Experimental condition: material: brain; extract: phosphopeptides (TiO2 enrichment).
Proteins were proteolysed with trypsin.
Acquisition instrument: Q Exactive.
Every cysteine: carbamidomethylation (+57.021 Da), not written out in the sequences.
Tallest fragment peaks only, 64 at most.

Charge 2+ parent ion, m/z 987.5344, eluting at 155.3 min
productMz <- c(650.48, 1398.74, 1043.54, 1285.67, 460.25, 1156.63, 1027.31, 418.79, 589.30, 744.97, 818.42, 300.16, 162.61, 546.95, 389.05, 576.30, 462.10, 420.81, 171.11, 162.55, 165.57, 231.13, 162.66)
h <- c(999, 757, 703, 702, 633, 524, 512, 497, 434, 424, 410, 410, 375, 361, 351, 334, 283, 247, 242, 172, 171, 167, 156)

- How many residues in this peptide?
  It has 17 residues.

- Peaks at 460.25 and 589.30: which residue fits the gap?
  The gap is 129.05, which matches glutamate (E), residue mass 129.04.

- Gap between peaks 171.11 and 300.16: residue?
  Subtraction gives 129.05, which matches the residue mass of glutamate (E) (129.04).

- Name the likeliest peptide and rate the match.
  - AVEYLLELNNIIENQAK	99%

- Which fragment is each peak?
  b2 = 171.11, b3 = 300.16, y4 = 460.25, b5 = 576.30, y5 = 589.30, b7 = 818.42, y9 = 1043.54, y10 = 1156.63, y11 = 1285.67, y12 = 1398.74